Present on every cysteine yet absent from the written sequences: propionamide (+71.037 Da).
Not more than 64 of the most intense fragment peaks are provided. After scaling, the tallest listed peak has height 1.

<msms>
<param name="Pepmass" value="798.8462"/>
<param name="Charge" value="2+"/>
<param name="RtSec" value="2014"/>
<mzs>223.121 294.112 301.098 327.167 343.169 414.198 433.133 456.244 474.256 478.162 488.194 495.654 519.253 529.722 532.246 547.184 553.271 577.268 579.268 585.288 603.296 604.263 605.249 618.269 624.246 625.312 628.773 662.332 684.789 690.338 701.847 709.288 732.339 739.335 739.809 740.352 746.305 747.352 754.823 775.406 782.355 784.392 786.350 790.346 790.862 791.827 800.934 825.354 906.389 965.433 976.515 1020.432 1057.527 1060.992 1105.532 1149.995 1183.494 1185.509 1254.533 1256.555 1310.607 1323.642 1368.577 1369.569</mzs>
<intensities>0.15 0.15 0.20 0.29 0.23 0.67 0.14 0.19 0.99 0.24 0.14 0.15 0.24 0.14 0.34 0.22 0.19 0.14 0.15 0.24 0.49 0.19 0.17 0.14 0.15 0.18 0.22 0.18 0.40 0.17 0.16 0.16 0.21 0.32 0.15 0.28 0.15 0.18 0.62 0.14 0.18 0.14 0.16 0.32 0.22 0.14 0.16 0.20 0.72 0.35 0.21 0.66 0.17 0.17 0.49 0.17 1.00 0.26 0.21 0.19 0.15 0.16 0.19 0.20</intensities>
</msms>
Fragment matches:
474.256 → y4
603.296 → y5
732.339 → y6
906.389 → y7
1020.432 → y8
1183.494 → y9
1254.533 → y10
1368.577 → y11
684.789 → y11++
414.198 → b4
577.268 → b5
456.244 → y4-H2O
585.288 → y5-H2O
547.184 → internal-NCEE
1369.569 → y11 13C
Call: DINAYNCEEPTEK, 99%
PTMs: only the fixed ones
Monoisotopic mass: 1595.6774 Da
Mass error: +0.3 ppm
Share of listed intensity explained: 39%
Protein's organism: Homo sapiens
Order not shown by the fragments: D1-I2, P10-K13

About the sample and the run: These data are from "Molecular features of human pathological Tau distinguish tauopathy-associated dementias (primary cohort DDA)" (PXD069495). Sample organism: Homo sapiens. Sample details: material: cerebral cortex; clinical group: Alzheimer disease; extract: sarkosyl-insoluble fraction. The enzyme used for digestion was trypsin. The peptides were measured on timsTOF Pro.